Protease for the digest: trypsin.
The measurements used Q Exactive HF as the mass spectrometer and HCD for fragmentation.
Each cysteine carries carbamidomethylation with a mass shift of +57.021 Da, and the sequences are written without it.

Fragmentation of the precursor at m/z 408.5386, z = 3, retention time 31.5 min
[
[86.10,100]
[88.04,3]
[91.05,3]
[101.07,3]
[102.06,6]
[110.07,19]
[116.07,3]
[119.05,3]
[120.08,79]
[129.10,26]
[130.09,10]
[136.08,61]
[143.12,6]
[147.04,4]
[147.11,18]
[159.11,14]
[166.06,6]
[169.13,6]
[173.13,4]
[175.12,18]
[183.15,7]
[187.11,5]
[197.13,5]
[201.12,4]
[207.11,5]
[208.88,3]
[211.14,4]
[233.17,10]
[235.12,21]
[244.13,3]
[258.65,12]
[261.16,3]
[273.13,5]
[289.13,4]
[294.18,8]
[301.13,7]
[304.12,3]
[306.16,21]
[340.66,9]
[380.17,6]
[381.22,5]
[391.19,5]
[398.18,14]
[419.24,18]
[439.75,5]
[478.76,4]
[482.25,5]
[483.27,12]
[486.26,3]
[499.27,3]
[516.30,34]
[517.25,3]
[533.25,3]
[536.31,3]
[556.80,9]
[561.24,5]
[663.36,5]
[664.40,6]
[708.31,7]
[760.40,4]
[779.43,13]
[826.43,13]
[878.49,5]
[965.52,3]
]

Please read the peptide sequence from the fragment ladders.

Precursor (3+) at m/z 408.5386: neutral mass 1222.594 Da.

The y series goes from the C-terminus, and its starting value is water plus a proton (19.018):
y1 175.12: +156.10 = R
y2 306.16: +131.04 = M
y3 419.24: +113.08 = L/I
y4 516.30: +97.06 = P
y5 663.36: +147.06 = F
y6 826.43: +163.07 = Y
Mass difference, last y ion to MH+: 397.17 = a stretch of undetermined residues

For the b series, read from the N-terminus and start from a proton (1.007):
b? 398.18: +397.17 = a stretch of undetermined residues
b? 561.24: +163.06 = Y
b? 708.31: +147.07 = F

Reading, N- to C-terminus: [397.17]YFPLMR (unresolved stretches are given as masses). L is written for L/I.

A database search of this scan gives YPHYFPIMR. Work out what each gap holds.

397.17: YPH, 397.175 by calculation
Whole peptide: calculated 1222.596 Da, measured 1222.594.

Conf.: 99%
Peaks accounted for: 175.12 (y_1) | 306.16 (y_2) | 419.24 (y_3) | 516.30 (y_4) | 258.65 (y_4++) | 663.36 (y_5) | 826.43 (y_6) | 482.25 (y_7++) | 398.18 (b_3) | 561.24 (b_4) | 708.31 (b_5) | 289.13 (y_2-NH3) | 499.27 (y_4-NH3) | 380.17 (b_3-H2O) | 533.25 (a_4) | 183.15 (internal PI-CO) | 211.14 (internal PI) | 235.12 (internal PH) | 273.13 (internal HY-CO) | 301.13 (internal HY) | 86.10 (imm L/I) | 110.07 (imm H) | 120.08 (imm F) | 136.08 (imm Y)
Likely co-fragmented peptide: IFSVDKEIFK [z=3] - 147.11 (y_1) | 261.16 (b_2) | 294.18 (y_2) | 536.31 (y_4) | 664.40 (y_5) | 779.43 (y_6) | 878.49 (y_7) | 965.52 (y_8)